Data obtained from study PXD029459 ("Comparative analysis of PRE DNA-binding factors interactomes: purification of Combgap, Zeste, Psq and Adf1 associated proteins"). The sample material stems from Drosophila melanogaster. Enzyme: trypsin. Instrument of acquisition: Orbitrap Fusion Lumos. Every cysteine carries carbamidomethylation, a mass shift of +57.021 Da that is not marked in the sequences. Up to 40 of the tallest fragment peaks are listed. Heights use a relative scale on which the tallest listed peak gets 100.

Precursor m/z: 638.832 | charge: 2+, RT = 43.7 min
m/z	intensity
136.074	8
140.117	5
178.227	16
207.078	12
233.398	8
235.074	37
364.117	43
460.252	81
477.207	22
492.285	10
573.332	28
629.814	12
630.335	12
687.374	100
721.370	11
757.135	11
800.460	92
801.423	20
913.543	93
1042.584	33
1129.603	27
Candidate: M[Oxidation]SELLNLPTSR
Est. probability: 0.99
Matched intensity: 80% | Bond coverage: 7 of 10 | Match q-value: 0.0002 | Source protein: GH11341p (Rpn5, Q9V3Z4) | Taxon: Drosophila melanogaster
Ions assigned:
| m/z | ion |
|---|---|
| 207.078 | a2 |
| 235.074 | b2 |
| 364.117 | b3 |
| 460.252 | y4 |
| 573.332 | y5 |
| 687.374 | y6 |
| 800.460 | y7 |
| 913.543 | y8 |
| 1042.584 | y9 |
| 1129.603 | y10 |